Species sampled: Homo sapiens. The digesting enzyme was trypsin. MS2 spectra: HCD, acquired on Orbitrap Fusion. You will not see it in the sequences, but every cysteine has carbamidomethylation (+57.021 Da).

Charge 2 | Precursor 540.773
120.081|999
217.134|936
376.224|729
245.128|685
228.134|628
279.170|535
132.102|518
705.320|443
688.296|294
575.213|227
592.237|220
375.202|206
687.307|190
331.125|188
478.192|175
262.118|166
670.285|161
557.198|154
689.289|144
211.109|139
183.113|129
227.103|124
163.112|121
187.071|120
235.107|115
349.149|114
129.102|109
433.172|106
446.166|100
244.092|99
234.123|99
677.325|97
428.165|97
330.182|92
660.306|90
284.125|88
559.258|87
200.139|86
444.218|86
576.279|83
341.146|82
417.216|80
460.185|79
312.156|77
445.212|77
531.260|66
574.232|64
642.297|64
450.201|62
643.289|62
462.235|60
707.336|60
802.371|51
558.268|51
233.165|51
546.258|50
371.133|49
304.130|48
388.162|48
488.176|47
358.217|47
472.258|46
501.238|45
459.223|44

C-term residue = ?
L/I (leucine or isoleucine).

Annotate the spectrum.
120.081 immonium F; 132.102 y1; 187.071 internal GE; 200.139 a2; 211.109 b2-NH3; 217.134 internal PF-CO; 227.103 internal EP; 228.134 b2; 234.123 internal NF-CO; 235.107 internal FS; 244.092 internal GGE; 245.128 internal PF; 262.118 internal NF; 279.170 y2; 284.125 internal GEP; 331.125 internal SGGE; 341.146 internal GGEP; 349.149 internal NFS; 375.202 b3; 376.224 y3; 445.212 b4-NH3; 462.235 b4; 558.268 b6-H2O; 576.279 b6; 677.325 a7; 687.307 b7-H2O; 688.296 b7-NH3; 705.320 b7; 802.371 b8

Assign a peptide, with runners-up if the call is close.
INFSGGEPFL
Posterior probability: 99%

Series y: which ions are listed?
y1, y2 and y3.

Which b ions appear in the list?
b2, b3, b4, b6, b7 and b8.